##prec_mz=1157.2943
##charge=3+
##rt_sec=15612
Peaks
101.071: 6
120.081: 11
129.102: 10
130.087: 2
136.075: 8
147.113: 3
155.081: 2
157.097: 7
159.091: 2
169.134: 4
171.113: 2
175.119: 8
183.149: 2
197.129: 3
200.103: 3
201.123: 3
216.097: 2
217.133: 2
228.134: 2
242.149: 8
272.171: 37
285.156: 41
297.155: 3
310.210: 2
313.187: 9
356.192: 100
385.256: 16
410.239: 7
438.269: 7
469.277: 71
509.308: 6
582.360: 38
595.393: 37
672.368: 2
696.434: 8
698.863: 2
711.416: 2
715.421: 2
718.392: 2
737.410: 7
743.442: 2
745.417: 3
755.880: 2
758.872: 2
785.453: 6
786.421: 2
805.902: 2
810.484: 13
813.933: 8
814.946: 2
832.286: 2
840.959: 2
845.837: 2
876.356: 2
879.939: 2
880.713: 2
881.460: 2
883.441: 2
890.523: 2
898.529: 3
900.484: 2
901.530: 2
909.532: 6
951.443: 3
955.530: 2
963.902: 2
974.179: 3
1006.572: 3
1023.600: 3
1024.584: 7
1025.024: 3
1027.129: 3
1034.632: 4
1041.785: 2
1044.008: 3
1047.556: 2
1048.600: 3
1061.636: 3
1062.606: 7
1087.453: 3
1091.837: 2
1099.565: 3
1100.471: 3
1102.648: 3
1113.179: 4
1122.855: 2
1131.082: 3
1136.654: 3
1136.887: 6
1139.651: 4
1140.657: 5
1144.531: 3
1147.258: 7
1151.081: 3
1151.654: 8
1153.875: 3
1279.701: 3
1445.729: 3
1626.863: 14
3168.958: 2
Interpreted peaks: Q immonium 101.071, F immonium 120.081, a1 129.102, Y immonium 136.075, b1 157.097, internal PV-CO 169.134, y1 175.119, internal PV 197.129, internal QA 200.103, internal NT 216.097, internal LQ 242.149, y2 272.171, b2 285.156, internal PVL 310.210, internal QAL 313.187, b3 356.192, y3 385.256, internal PVLQ 438.269, b4 469.277, internal PVLQA 509.308, b5 582.360, y5 595.393, y6 696.434, b6 745.417, y7 810.484, y14(2+) 813.933, y9-NH3 1006.572, y9 1023.600, y18-NH3(2+) 1044.008, y10 1151.654, y11 1279.701, y14 1626.863
Leading candidate: (+43.01)-LQALIYPVLQALDFNTPSYQQNVNTPILPR [confident]
Formula: C159H249N41O46; Precursor mass error: +5.9 ppm; Share of listed intensity explained: 71%; Bond coverage: 16 of 29; Protein match: Neutral cholesterol ester hydrolase 1 (NCEH1, Q6PIU2); Observed mass: 3468.861 Da

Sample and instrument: The sample was taken from Homo sapiens. The proteins had been digested by trypsin. Fragmentation technique: HCD.